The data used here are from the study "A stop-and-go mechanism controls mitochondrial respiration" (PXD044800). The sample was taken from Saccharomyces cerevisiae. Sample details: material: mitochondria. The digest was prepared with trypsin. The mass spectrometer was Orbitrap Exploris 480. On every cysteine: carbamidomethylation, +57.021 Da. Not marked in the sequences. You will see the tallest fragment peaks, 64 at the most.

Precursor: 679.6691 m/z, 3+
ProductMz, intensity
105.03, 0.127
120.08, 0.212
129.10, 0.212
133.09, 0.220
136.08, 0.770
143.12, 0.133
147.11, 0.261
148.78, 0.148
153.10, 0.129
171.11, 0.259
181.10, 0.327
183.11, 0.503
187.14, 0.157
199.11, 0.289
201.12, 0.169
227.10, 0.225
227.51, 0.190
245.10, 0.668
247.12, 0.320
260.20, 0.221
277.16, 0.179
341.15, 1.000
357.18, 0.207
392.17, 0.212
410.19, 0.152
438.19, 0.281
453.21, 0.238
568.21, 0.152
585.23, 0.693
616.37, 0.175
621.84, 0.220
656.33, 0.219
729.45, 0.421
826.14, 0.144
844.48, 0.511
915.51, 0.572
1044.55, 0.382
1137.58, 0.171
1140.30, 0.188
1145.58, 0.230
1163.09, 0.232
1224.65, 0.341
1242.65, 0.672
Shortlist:
  (pyro)-QVPENPM(ox)PTEADIQDILK [very high]
Modifications: cyclisation to pyroglutamate on the N-terminus and oxidation on M7
Elemental formula: C88H141N21O32S
Error: +4.0 ppm
Share of listed intensity explained: 54%
Backbone bonds with an ion: 10 of 17
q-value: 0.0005
Order not fixed by the main ion series: Q1-M7, Q14-D15
Ions assigned: 147.11 is y1, 260.20 is y2, 187.14 is y3 2+, 616.37 is y5, 729.45 is y6, 844.48 is y7, 915.51 is y8, 1044.55 is y9, 1145.58 is y10, 1242.65 is y11, 621.84 is y11 2+, 129.10 is y1-H2O, 1224.65 is y11-H2O, 183.11 is a2, 341.15 is internal-PEN, 357.18 is internal-DIQ, 438.19 is internal-PENP, 585.23 is internal-PENPM(ox)